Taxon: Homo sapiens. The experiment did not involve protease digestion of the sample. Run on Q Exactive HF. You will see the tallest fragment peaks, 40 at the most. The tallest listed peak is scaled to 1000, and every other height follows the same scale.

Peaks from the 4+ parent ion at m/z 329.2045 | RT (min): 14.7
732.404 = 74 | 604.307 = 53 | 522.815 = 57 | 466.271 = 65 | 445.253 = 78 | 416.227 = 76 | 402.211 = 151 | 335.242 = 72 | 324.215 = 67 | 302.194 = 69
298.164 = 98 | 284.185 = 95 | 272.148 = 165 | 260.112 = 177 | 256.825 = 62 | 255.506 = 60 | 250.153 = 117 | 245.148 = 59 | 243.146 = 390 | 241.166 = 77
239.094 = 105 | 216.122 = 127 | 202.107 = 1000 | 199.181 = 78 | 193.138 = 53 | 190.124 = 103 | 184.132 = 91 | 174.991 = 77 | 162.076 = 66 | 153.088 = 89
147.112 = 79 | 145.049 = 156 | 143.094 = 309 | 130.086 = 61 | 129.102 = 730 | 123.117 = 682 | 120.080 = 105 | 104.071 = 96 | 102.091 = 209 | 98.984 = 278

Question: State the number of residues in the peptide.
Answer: The peptide is 11 residues long.

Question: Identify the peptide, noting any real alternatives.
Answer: GVIIAKKYFFK (firm, 99%)

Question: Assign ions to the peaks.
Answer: 120.080 [imm. F]; 129.102 [a(2)]; 130.086 [y(1)-NH3]; 147.112 [y(1)]; 466.271 [y(7)++]; 522.815 [y(8)++]; 604.307 [y(4)]; 732.404 [y(5)]

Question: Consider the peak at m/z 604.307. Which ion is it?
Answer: The ion observed at m/z 604.307 is y(4). It represents the last 4 residues (YFFK), charge 1+.

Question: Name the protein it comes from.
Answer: Hepatitis A virus cellular receptor 1 (HAVCR1, Q96D42), residues 312 to 322.